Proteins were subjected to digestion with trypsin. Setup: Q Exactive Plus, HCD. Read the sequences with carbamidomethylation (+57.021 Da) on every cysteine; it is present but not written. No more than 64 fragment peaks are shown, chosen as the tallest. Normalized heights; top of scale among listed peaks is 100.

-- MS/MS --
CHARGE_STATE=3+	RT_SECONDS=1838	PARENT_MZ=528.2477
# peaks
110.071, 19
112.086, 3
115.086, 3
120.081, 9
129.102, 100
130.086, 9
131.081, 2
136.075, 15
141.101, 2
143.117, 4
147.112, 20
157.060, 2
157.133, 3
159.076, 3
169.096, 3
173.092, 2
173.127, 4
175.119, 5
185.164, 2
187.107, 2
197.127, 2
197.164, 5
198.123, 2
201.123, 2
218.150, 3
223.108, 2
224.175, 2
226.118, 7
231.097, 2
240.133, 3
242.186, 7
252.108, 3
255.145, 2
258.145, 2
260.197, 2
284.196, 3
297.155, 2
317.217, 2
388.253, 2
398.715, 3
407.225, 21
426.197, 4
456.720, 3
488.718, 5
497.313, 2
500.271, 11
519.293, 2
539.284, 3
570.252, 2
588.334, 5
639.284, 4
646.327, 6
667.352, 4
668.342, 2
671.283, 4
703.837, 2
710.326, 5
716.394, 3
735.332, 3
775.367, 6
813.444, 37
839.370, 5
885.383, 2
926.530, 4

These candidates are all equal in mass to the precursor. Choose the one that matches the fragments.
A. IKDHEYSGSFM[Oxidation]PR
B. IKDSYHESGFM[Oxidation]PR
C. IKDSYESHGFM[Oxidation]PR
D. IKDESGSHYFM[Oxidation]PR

Candidate B: IKDSYHESGFM[Oxidation]PR. Per candidate, the matched b and y ions number 5 for A, 8 for B, 6 for C and 4 for D.

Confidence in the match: confident, 99%
Fragment ions:
175.12  y1+ +R
710.33  y6+
839.37  y7+ +E
488.72  y8++ +H
570.25  y9++ +Y
671.28  y11++ +DS
735.33  y12++ +K
242.19  b2+ +IK
255.15  y2-NH3+
646.33  y6-CH4SO+
775.37  y7-CH4SO+
456.72  y8-CH4SO++
639.28  y11-CH4SO++
224.18  b2-H2O+
110.07  imm H
112.09  imm R-NH3
120.08  imm F
136.08  imm Y